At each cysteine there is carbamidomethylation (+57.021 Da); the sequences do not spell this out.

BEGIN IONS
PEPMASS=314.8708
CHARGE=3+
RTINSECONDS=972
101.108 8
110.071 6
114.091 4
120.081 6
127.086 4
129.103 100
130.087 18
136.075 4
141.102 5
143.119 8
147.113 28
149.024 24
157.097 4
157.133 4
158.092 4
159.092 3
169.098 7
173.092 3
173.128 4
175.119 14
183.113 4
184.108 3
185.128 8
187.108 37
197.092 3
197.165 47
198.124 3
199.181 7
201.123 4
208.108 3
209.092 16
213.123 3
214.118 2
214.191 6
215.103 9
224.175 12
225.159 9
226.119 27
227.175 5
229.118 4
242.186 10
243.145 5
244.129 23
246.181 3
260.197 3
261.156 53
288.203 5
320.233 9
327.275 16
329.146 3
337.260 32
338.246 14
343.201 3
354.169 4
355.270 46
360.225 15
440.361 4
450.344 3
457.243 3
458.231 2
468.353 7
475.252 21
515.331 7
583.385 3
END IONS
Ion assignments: 147.11 = y1, 261.16 = y2, 360.23 = y3, 475.25 = y4, 242.19 = b2, 355.27 = b3, 468.35 = b4, 583.39 = b5, 129.10 = y1-H2O, 130.09 = y1-NH3, 243.15 = y2-H2O, 244.13 = y2-NH3, 343.20 = y3-NH3, 457.24 = y4-H2O, 224.18 = b2-H2O, 225.16 = b2-NH3, 337.26 = b3-H2O, 338.25 = b3-NH3, 450.34 = b4-H2O, 101.11 = a1, 214.19 = a2, 327.28 = a3, 440.36 = a4, 187.11 = int. DV-CO, 199.18 = int. LL-CO, 201.12 = int. LD-CO, 214.12 = int. VN, 215.10 = int. DV, 227.18 = int. LL, 229.12 = int. LD, 329.15 = int. DVN
Best match: KLLLDVNK (confidence 99%)
Chemical formula: C43H79N11O12
Theoretical neutral mass: 941.5910 Da
Intensity explained: 67%
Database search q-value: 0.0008
Source protein: Phospho-2-dehydro-3-deoxyheptonate aldolase (VC_1507, Q9KRX6)
Protein positions: 170-177
Precursor neutral mass: 941.591 Da

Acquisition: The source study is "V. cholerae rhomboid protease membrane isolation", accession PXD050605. Sample species: Vibrio cholerae O1 biovar El Tor str. N16961. Sample conditions: strain: N16961; material: membrane fraction; fraction: gel band 10. Cleaved with trypsin. Tandem mass spectra were obtained on Orbitrap Fusion Lumos.